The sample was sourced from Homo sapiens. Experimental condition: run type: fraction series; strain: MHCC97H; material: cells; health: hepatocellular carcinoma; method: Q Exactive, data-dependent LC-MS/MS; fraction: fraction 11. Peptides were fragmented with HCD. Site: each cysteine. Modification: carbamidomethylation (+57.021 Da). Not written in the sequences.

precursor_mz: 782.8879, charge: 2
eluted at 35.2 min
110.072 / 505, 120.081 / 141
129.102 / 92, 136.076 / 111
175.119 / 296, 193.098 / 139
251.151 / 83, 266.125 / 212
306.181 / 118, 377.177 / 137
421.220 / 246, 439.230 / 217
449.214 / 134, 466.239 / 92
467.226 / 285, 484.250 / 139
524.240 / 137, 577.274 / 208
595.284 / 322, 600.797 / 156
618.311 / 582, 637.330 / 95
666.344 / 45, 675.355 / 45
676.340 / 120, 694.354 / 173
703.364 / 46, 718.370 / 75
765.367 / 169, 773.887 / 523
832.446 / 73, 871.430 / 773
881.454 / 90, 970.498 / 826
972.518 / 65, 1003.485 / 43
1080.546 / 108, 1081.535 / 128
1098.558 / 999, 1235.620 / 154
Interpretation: ESLHQVSFLFSDR
Estimated confidence: very strong
Molecular formula: C70H105N19O22; Calculated monoisotopic mass: 1563.7682 Da; Explained intensity: 81%; Cleavages seen: 8 of 12; Protein match: Catalase (CAT, P04040); Measured neutral mass: 1563.761 Da; Residues whose order the peaks leave open: S2-L3, S7-F8, L9-F10, S11-D12
Peak labels:
* 175.119 = y1
* 377.177 = y3
* 637.330 = y5
* 871.430 = y7
* 970.498 = y8
* 1098.558 = y9
* 1235.620 = y10
* 618.311 = y10++
* 718.370 = y12++
* 467.226 = b4
* 595.284 = b5
* 694.354 = b6
* 1080.546 = y9-H2O
* 1081.535 = y9-NH3
* 666.344 = y11-NH3++
* 449.214 = b4-H2O
* 577.274 = b5-H2O
* 676.340 = b6-H2O
* 439.230 = a4
* 773.887 = prec-H2O++
* 251.151 = internal LH
* 266.125 = internal HQ
* 466.239 = internal SLHQ
* 110.072 = imm H
* 120.081 = imm F